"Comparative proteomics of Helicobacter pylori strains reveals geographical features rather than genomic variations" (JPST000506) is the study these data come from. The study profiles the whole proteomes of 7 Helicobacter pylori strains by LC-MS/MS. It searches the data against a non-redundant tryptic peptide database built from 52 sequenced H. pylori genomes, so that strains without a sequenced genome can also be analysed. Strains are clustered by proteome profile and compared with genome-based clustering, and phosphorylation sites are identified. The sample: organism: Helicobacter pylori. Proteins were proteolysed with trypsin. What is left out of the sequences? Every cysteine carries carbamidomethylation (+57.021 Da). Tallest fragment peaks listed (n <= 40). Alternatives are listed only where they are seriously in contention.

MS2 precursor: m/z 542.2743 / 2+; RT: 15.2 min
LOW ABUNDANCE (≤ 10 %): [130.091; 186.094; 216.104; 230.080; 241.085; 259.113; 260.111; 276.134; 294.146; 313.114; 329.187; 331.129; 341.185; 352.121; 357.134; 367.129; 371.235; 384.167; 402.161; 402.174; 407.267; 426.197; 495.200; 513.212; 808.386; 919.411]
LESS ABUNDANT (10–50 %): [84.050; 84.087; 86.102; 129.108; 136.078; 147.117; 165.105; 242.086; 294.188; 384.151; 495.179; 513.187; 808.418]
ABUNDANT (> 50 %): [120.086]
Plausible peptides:
1) FQADNTLFK (0.99)
Formula: C50H74N12O15; Backbone bonds with an ion: 4 of 8; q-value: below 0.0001; Order taken from the database: F1-Q2, A3-T6
Labelled peaks:
mz,ion
294.188,y2
147.117,y1
808.418,y7
130.091,y1-17
407.267,y3
276.134,b2
919.411,b8-18
259.113,b2-17